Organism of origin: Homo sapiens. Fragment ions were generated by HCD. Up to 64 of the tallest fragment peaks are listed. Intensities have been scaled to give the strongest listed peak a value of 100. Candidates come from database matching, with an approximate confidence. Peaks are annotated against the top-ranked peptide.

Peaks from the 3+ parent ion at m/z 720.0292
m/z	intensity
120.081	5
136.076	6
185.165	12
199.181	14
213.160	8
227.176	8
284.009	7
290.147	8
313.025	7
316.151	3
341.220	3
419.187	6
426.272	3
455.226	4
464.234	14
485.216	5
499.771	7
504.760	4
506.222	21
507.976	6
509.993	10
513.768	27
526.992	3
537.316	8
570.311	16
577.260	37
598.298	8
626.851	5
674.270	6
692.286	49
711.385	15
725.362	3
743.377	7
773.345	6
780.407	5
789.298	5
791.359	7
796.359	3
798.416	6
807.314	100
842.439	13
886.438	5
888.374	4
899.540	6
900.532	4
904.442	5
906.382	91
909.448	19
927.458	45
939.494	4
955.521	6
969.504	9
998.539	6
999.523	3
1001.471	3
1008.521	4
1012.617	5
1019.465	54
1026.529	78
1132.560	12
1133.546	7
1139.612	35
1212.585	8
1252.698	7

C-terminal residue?
D (aspartate).

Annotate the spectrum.
Y immonium = 136.076, internal-VI-28 = 185.165, internal-LL-28 = 199.181, internal-VI = 213.160, internal-LL = 227.176, y2 = 290.147, internal-SEV = 316.151, y3 = 419.187, b8-18(2+) = 455.226, b8(2+) = 464.234, b4 = 485.216, b9-18(2+) = 504.760, y4 = 506.222, b9(2+) = 513.768, b10(2+) = 570.311, y5 = 577.260, b5 = 598.298, b11(2+) = 626.851, y6-18 = 674.270, y6 = 692.286, b6 = 711.385, b7-18 = 780.407, y7-18 = 789.298, b7 = 798.416, y7 = 807.314, y8-18 = 888.374, y8 = 906.382, b8-18 = 909.448, b8 = 927.458, a9 = 998.539, b9-18 = 1008.521, y9 = 1019.465, b9 = 1026.529, y10 = 1132.560, b10 = 1139.612, b11 = 1252.698

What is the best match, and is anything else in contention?
  SPHYLLSEVILVDDASERD (prob. 0.99)

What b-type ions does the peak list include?
b4, b5, b6, b7, b8, b9, b10 and b11.

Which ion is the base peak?
Identity of m/z 807.314: y7 - the last 7 residues (DDASERD), charge 1+.

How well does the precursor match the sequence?
Since the calculated m/z is 720.0269, the error works out to +3.1 ppm.